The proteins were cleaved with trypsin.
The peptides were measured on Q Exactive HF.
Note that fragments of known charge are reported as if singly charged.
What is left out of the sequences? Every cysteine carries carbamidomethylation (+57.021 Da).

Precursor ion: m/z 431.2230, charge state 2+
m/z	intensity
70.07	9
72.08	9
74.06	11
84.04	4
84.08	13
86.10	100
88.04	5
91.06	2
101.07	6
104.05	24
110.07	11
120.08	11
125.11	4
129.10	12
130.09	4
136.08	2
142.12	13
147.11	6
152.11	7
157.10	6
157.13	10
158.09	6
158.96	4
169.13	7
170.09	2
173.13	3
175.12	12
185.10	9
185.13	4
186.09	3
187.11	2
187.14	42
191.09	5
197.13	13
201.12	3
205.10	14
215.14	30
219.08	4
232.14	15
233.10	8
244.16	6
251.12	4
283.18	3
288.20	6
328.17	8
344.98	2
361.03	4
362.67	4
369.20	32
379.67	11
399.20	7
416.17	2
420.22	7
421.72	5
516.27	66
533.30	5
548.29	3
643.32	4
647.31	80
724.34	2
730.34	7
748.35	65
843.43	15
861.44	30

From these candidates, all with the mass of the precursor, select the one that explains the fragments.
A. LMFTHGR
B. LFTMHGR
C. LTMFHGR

Best fit: C

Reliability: 99%
Fragment matches: 175.12: y1; 232.14: y2; 369.20: y3; 516.27: y4; 647.31: y5; 748.35: y6; 215.14: b2; 158.09: y1-NH3; 730.34: y6-H2O; 197.13: b2-H2O; 328.17: b3-H2O; 187.14: a2; 861.44: prec; 205.10: int(TM-CO); 233.10: int(TM); 416.17: int(MFH); 74.06: imm. T; 86.10: imm. L/I; 104.05: imm. M; 110.07: imm. H; 120.08: imm. F